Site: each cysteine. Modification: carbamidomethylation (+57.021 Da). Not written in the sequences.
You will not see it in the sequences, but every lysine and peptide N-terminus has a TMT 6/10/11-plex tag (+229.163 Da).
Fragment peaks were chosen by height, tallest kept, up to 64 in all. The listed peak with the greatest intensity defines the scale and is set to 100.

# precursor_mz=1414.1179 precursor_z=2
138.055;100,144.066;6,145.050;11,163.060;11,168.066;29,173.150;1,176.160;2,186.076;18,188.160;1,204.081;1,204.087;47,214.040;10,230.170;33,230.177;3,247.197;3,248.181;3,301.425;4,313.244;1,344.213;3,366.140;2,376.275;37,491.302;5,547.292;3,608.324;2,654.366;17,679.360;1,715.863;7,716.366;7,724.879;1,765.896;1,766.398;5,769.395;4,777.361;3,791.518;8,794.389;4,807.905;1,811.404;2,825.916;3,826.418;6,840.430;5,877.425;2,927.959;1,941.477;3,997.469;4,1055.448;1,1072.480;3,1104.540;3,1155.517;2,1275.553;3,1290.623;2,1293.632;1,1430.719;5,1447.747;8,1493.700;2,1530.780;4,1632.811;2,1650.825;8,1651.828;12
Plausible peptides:
#1 N[+1378.4757]YTADYDK with an M+1 precursor (90%)
PTMs: an N-glycan of composition HexNAc2Hex6 on N1
Molecular formula: C111[13C]8H186N14[15N]2O61
Calculated monoisotopic mass: 2825.2153 Da
Matched intensity: 77%
Bonds covered: 7 of 7
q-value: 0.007
Observed mass: 2826.221 Da (M+1 peak)
Order taken from the database: none
Matched peaks:
138.055;100 [HexNAc fragment],144.066;6 [HexNAc fragment],145.050;11 [none],163.060;11 [none],168.066;29 [HexNAc-2H2O],173.150;1 [none],176.160;2 [none],186.076;18 [HexNAc-H2O],188.160;1 [none],204.081;1 [none],204.087;47 [HexNAc],214.040;10 [none],230.170;33 [whole tag],230.177;3 [none],247.197;3 [none],248.181;3 [none],301.425;4 [none],313.244;1 [none],344.213;3 [b1],366.140;2 [HexHexNAc],376.275;37 [y1],491.302;5 [y2],547.292;3 [none],608.324;2 [b3],654.366;17 [y3],679.360;1 [b4],715.863;7 [none],716.366;7 [none],724.879;1 [none],765.896;1 [none],766.398;5 [a5],769.395;4 [y4],777.361;3 [b5-NH3],791.518;8 [none],794.389;4 [b5],807.905;1 [none],811.404;2 [none],825.916;3 [Y1^2+],826.418;6 [Y1^2+ isotope],840.430;5 [y5],877.425;2 [none],927.959;1 [none],941.477;3 [y6],997.469;4 [none],1055.448;1 [b7-NH3],1072.480;3 [b7],1104.540;3 [y7],1155.517;2 [none],1275.553;3 [none],1290.623;2 [none],1293.632;1 [none],1430.719;5 [none],1447.747;8 [Y0],1493.700;2 [none],1530.780;4 [none],1632.811;2 [none],1650.825;8 [Y1],1651.828;12 [Y1 isotope]

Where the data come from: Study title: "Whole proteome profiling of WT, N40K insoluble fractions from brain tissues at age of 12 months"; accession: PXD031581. Biological source: Mus musculus. Sample details: run type: fraction series; material: hippocampus; time: 12 months of age; extract: RIPA-insoluble fraction (8 M urea, 2% SDS); tmt mix: wild type and N40K transgenic; fraction: 29. Cleaved with trypsin. MS instrument: Q Exactive HF | fragmentation: HCD.